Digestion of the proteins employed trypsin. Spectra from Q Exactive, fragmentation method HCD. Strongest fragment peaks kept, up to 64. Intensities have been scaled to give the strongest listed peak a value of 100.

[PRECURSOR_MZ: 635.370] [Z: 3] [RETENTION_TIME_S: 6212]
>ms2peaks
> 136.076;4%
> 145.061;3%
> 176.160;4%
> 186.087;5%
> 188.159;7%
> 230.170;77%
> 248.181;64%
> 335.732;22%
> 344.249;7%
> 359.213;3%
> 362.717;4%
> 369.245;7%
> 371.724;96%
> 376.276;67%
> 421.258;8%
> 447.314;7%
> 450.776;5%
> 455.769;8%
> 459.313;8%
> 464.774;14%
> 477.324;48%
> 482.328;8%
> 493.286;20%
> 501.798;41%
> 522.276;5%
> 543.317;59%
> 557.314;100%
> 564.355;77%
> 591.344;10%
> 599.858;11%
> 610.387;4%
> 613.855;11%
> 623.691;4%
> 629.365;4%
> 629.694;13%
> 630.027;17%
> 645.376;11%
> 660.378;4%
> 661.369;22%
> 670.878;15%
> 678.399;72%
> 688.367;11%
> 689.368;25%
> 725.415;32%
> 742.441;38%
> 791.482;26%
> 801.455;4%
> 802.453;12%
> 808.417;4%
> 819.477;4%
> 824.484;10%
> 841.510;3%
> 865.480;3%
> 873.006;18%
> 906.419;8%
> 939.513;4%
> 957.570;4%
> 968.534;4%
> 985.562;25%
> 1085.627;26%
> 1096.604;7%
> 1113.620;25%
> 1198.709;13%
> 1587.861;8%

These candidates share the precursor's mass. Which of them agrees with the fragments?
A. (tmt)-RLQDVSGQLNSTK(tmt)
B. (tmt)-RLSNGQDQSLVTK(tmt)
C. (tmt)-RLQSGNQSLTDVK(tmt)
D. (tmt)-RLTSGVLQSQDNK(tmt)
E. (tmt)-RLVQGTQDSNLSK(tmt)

The answer is (tmt)-RLQDVSGQLNSTK(tmt), option A. b and y ions matched to peaks: 16 for A, 2 for B, 1 for C, 1 for D and 1 for E.

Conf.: 99%
Annotation:
y1 376.276
y2 477.324
y3 564.355
y4 678.399
y5 791.482
b4 742.441
b4++ 371.724
b5 841.510
b5++ 421.258
b6++ 464.774
b7 985.562
b7++ 493.286
b8 1113.620
b8++ 557.314
b9++ 613.855
b10++ 670.878
y2-H2O 459.313
y4-NH3 661.369
b2-NH3 482.328
b3-NH3 610.387
b4-NH3 725.415
b4-H2O++ 362.717
b5-NH3 824.484
b6-H2O++ 455.769
b7-NH3 968.534
b8-NH3 1096.604
a7 957.570
a8 1085.627
p-H2O+++ 629.365
p-NH3+++ 629.694
int(SG) 145.061
int(GQ) 186.087
cleaved tag 230.170
p-NH3+++ 13C 630.027